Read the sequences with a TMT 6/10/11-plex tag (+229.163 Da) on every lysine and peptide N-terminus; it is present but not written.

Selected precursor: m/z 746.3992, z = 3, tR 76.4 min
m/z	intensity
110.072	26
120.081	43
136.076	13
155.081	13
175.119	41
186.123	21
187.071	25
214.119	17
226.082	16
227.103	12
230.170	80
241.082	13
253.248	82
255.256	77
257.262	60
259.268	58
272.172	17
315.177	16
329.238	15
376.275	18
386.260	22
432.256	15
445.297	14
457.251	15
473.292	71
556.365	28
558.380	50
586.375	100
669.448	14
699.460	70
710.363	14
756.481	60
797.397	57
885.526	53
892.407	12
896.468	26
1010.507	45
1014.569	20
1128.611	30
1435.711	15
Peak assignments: b4 586.375, whole tag 230.170, b3 473.292, b5 699.460, b6 756.481, y7 797.397, b7 885.526, a4 558.380, y9 1010.507, Imm-F 120.081, y1 175.119, b9 1128.611, y8 896.468, int(GE) 187.071, b2 386.260, int(NV-CO) 186.123, b8 1014.569, int(NV) 214.119, b1 329.238, y4 432.256, y6 710.363, a3 445.297
Shortlist:
- VGSILGEENVNVSFMSVAR, probability 99%
PTMs: only the fixed ones
Precursor mass error: +1.5 ppm
Bond coverage: 15 of 18
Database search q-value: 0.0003
Protein: D-3-phosphoglycerate dehydrogenase (KIW84_065891, A0A9D4WGM7)
Taxon: Pisum sativum
Observed mass: 2236.176 Da
Residues the ladder does not order: F14-M15, S16-A18

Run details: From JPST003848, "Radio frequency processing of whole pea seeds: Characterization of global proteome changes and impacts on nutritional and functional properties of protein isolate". This one is from Lathyrus oleraceus subsp. oleraceus. Conditions of this sample: material: seed protein isolate. Digestion: trypsin. What were the spectra measured on? Q Exactive.